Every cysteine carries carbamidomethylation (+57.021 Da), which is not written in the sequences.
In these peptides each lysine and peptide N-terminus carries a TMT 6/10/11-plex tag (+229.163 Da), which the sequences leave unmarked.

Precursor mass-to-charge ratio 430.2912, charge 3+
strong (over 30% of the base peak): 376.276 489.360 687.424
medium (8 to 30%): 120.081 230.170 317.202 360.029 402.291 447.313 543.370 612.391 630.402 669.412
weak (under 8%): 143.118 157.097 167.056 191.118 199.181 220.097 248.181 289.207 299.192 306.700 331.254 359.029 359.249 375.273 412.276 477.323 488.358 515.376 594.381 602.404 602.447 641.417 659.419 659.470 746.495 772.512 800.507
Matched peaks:
- 376.276: y(1)
- 489.360: y(2)
- 687.424: b(5)
- 543.370: b(3)
- 317.202: b(1)
- 630.402: b(4)
- 230.170: cleaved tag
- 669.412: b(5)-18
- 402.291: a(2)
- 612.391: b(4)-18
- 772.512: a(6)
- 800.507: b(6)
- 515.376: a(3)
- 289.207: a(1)
- 746.495: y(5)
- 412.276: b(2)-18
- 659.470: y(4)
- 359.249: y(1)-17
- 602.447: y(3)
- 602.404: a(4)
Suggested sequence: SLLSGLLK
Reliability: 99%
Chemical formula: C54[13C]8H111N11[15N]2O15 | Error: -1.1 ppm | Matched intensity: 80% | Source protein: RAC-alpha serine/threonine-protein kinase (AKT1, P31749) | Position in protein: 378-385 | Species: Homo sapiens | Order taken from the database: none

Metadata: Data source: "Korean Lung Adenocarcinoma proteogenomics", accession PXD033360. Biological source: Homo sapiens. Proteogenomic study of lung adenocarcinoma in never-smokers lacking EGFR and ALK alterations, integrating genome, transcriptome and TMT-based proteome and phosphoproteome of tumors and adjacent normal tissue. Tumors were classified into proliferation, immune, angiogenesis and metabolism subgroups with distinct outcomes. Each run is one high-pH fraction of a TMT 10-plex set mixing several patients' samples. Conditions of this sample: material: lung tissue; clinical group: never-smoker lung adenocarcinoma without EGFR or ALK alteration; extract: tryptic peptides, high-pH reversed-phase fraction, global proteome; fraction: 10. Digestion of the proteins employed trypsin. The peptide ions were fragmented by HCD; the mass spectrometer was Q Exactive.